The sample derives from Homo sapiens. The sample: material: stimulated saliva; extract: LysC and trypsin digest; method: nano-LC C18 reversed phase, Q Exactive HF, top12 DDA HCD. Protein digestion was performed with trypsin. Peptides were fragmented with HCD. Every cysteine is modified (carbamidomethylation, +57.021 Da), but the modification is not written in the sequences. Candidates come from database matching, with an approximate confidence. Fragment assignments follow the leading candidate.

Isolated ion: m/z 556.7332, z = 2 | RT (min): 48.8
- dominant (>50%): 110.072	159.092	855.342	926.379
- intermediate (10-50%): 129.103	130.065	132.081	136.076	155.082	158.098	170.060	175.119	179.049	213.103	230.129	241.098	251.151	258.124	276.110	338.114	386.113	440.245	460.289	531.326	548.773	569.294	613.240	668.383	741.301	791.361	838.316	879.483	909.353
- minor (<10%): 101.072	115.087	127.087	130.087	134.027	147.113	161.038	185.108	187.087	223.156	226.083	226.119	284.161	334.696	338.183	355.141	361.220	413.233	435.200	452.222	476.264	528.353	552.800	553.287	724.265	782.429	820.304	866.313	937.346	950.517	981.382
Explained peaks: 101.072 immonium Q, 136.076 immonium Y, 159.092 immonium W, 175.119 y1, 230.129 a2, 258.124 b2, 338.183 y2, 355.141 b3-NH3, 435.200 y3-H2O, 613.240 y4, 741.301 y5, 838.316 y6-NH3, 855.342 y6, 909.353 y7-NH3, 926.379 y7
Peptide candidates:
* WANQCN[Deamidated]YR (80%)
* WANQ[Deamidated]CNYR (20%)
The doubt is over which residue is modified.
Protein: Cysteine-rich secretory protein 3 (CRISP3, P54108)
Position in protein: 76-83
Precursor neutral mass: 1111.452 Da